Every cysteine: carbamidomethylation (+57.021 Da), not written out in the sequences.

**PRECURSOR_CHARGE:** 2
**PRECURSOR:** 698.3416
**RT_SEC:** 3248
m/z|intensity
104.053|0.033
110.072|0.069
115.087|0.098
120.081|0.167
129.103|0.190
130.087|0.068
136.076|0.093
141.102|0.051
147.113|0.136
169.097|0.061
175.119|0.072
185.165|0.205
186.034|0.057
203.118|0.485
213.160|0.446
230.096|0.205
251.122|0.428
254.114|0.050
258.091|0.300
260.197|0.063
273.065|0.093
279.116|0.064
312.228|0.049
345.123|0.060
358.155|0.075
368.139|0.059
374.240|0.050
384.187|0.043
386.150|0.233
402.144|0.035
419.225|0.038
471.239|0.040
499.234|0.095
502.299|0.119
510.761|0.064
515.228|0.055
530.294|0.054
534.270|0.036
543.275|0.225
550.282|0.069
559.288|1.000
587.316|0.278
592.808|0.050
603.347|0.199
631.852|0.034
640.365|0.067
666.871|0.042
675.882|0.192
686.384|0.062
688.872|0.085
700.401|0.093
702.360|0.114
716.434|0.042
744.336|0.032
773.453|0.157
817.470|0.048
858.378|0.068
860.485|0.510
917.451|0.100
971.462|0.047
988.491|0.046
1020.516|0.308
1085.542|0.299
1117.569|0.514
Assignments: 104.053 imm(M); 120.081 imm(F); 129.103 y1-H2O; 130.087 y1-NH3; 147.113 y1; 230.096 internal-PC-CO; 251.122 a2; 258.091 internal-PC; 260.197 y2; 279.116 b2; 345.123 internal-PCS; 358.155 b3-H2O; 374.240 y3; 402.144 internal-PCSG; 502.299 y5; 510.761 y10²⁺; 515.228 internal-PCSGL; 550.282 y11-H2O²⁺; 559.288 y11²⁺; 603.347 y6; 716.434 y7; 773.453 y8; 860.485 y9; 1020.516 y10; 1117.569 y11
First choice: FMPCSGLTGANLK
Reliability: 50%
Next best: FMPCSGLTGANIK [50%]
I/L variants: identical fragment masses.

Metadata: Sample origin: Homo sapiens. Conditions of this sample: material: bladder tissue; method: LC-MS/MS, Q Exactive HF. Peptide fragmentation: HCD.